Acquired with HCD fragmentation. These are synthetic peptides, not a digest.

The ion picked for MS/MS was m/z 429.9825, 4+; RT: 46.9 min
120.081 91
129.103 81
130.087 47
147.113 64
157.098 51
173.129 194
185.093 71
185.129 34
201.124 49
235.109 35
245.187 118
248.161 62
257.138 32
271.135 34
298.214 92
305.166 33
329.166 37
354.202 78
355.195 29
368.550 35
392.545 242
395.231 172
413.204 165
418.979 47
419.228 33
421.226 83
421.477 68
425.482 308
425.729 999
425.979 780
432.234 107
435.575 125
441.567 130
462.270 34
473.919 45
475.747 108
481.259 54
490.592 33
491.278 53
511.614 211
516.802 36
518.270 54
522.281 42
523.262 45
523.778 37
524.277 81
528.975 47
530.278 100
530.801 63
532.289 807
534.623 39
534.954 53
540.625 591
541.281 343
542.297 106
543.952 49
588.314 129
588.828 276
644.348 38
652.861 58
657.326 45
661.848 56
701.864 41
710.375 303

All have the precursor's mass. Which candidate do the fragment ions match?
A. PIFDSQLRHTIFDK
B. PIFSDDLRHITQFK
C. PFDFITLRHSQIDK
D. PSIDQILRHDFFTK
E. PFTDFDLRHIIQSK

D, i.e. PSIDQILRHDFFTK. Matching b and y ions: 3 for A, 4 for B, 3 for C, 27 for D and 3 for E.

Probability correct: 0.99
Identified fragments:
m/z 425.73: precursor-NH3++++
m/z 532.29: y8++
m/z 425.98: precursor-NH3++++ iso1
m/z 540.63: y13+++
m/z 425.48: precursor-H2O++++
m/z 710.38: y11++
m/z 588.83: y9++
m/z 392.55: b10+++
m/z 511.61: y12+++
m/z 173.13: int(SI-CO)
m/z 395.23: y3
m/z 413.20: b4
m/z 441.57: b11+++
m/z 588.31: b10++
m/z 435.58: y10+++
m/z 475.75: y7++
m/z 542.30: y4
m/z 120.08: F immonium
m/z 129.10: y1-H2O
m/z 524.28: b13+++
m/z 354.20: b9+++
m/z 185.09: b2
m/z 147.11: y1
m/z 530.80: b9++
m/z 248.16: y2
m/z 652.86: y10++
m/z 661.85: b11++
m/z 157.10: a2
m/z 201.12: int(SI)
m/z 130.09: y1-NH3
m/z 657.33: y5
m/z 473.92: y11+++
m/z 522.28: int(LRHD)
m/z 701.86: y11-NH3++
m/z 644.35: y10-NH3++
m/z 523.78: y8-NH3++
m/z 329.17: y5++
m/z 462.27: b8++
m/z 490.59: b12+++
m/z 355.20: y8+++